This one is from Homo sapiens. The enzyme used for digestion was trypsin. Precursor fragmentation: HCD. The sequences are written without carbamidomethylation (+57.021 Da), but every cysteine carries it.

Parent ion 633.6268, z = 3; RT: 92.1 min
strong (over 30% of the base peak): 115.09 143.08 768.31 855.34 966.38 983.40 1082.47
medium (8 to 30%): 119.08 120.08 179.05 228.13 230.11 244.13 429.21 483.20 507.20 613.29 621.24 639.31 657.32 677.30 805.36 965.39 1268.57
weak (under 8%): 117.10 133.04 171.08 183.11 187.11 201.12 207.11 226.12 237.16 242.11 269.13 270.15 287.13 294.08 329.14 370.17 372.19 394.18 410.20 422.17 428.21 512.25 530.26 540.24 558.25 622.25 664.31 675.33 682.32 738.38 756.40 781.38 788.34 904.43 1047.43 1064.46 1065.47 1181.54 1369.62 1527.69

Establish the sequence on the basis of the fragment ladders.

The neutral mass calculated from the precursor m/z 633.6268 and charge 3+ is 1897.859 Da.

From the C-terminus, the y series, with water plus one proton (19.018) as its origin:
y1 179.05: +160.03 = C(+57.02)
y2 294.08: +115.03 = D
y4 507.20: +213.12 = tentatively G + R, or N + V, order unknown
y5 621.24: +114.04 = N
y6 768.31: +147.07 = F
y7 855.34: +87.03 = S
y8 983.40: +128.06 = Q
y9 1082.47: +99.07 = V
y10 1181.54: +99.07 = V
y11 1268.57: +87.03 = S
y12 1369.62: +101.05 = T
y14 1527.69: +158.07 = tentatively A + S, or G + T, order unknown
Final y -> MH+: 371.18 = an unassigned stretch

b series (read from the N-terminus; start 1.007, a proton):
b? 143.08: +142.07 = perhaps A + A
b? 244.13: +101.05 = T
b? 372.19: +128.06 = Q
b? 429.21: +57.02 = G
b? 530.26: +101.05 = T

That gives <142.07>TQGTTSVVQSFN<213.12>DC; these steps do not settle the rest.

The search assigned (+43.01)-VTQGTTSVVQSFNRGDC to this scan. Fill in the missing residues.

- (+43.01)-V: calculated 142.074, observed 142.07
- RG: calculated 213.123, observed 213.12
The peptide's calculated mass is 1897.859 Da.

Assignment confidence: 85%
Peak labels: 179.05 -> y1; 294.08 -> y2; 507.20 -> y4; 621.24 -> y5; 768.31 -> y6; 855.34 -> y7; 983.40 -> y8; 1082.47 -> y9; 1181.54 -> y10; 1268.57 -> y11; 1369.62 -> y12; 1527.69 -> y14; 143.08 -> b1; 244.13 -> b2; 372.19 -> b3; 429.21 -> b4; 530.26 -> b5; 965.39 -> y8-H2O; 966.38 -> y8-NH3; 483.20 -> y8-H2O++; 1064.46 -> y9-H2O; 226.12 -> b2-H2O; 613.29 -> b6-H2O; 115.09 -> a1; 187.11 -> int SV; 228.13 -> int VQ; 230.11 -> int TQ; 269.13 -> int TQG-H2O; 287.13 -> int TQG; 120.08 -> Imm-F; 133.04 -> Imm-C(cam)